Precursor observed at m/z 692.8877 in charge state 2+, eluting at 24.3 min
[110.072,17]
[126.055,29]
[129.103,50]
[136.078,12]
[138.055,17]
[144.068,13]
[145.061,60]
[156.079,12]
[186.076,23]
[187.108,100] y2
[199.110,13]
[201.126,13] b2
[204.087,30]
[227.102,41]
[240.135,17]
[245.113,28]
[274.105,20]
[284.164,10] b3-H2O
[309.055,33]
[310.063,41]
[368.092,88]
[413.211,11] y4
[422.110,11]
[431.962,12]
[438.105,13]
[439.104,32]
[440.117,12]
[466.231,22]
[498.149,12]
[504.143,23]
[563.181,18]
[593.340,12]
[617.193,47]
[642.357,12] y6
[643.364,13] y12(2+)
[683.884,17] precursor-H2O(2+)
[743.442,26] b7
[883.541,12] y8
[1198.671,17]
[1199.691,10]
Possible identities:
#1 VTTAEKIKTPEPA	confident, 99%
Mods: none | Chemical formula: C61H105N15O21 | Calculated mass: 1383.7609 Da | Precursor error: -0.1 ppm | Bonds covered: 6 of 12 | Measured neutral mass: 1383.761 Da

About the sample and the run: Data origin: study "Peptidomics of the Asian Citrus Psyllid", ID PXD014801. In terms of species, the sample is from Diaphorina citri. Undigested sample; no protease applied. Spectrometer: Orbitrap Fusion Lumos.